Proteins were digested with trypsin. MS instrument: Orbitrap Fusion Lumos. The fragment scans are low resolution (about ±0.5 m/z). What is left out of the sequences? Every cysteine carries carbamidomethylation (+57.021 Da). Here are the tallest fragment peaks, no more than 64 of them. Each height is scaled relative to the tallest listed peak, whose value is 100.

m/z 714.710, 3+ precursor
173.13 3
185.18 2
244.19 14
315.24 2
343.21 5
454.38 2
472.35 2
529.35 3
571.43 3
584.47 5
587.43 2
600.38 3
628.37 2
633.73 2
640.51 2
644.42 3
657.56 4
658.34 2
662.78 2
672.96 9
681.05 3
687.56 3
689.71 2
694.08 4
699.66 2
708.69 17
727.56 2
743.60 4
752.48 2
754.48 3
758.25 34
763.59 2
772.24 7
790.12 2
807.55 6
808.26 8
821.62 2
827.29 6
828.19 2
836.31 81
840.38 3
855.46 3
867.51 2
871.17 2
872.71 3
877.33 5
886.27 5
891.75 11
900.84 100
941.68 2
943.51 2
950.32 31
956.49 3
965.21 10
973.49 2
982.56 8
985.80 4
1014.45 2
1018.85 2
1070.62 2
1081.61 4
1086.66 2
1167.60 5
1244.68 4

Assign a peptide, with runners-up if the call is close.
DGAVEGVVAGSVREEAIRAEK - 0.99

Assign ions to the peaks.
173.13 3 b2+
185.18 2 ?
244.19 14 b3+
315.24 2 ?
343.21 5 b4+
454.38 2 ?
472.35 2 b5+
529.35 3 b6+
571.43 3 ?
584.47 5 ?
587.43 2 ?
600.38 3 ?
628.37 2 b7+
633.73 2 ?
640.51 2 ?
644.42 3 y11++
657.56 4 ?
658.34 2 ?
662.78 2 ?
672.96 9 y12++
681.05 3 ?
687.56 3 y6+
689.71 2 ?
694.08 4 ?
699.66 2 ?
708.69 17 ?
727.56 2 ?
743.60 4 ?
752.48 2 ?
754.48 3 ?
758.25 34 y14++
763.59 2 ?
772.24 7 ?
790.12 2 ?
807.55 6 y15++
808.26 8 ?
821.62 2 ?
827.29 6 ?
828.19 2 ?
836.31 81 y16++
840.38 3 ?
855.46 3 b10+
867.51 2 ?
871.17 2 ?
872.71 3 ?
877.33 5 ?
886.27 5 ?
891.75 11 y17-H2O++
900.84 100 y17++
941.68 2 ?
943.51 2 ?
950.32 31 y18++
956.49 3 ?
965.21 10 ?
973.49 2 ?
982.56 8 ?
985.80 4 y19++
1014.45 2 ?
1018.85 2 ?
1070.62 2 ?
1081.61 4 ?
1086.66 2 ?
1167.60 5 ?
1244.68 4 ?

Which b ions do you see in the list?
b2, b3, b4, b5, b6, b7 and b10.

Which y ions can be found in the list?
y6, y11, y12, y14, y15, y16, y17, y18 and y19.

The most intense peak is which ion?
The m/z 900.84 peak is y17++, meaning the last 17 residues (EGVVAGSVREEAIRAEK), charge 2+.

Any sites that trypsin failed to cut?
2 missed, following R13 and R18.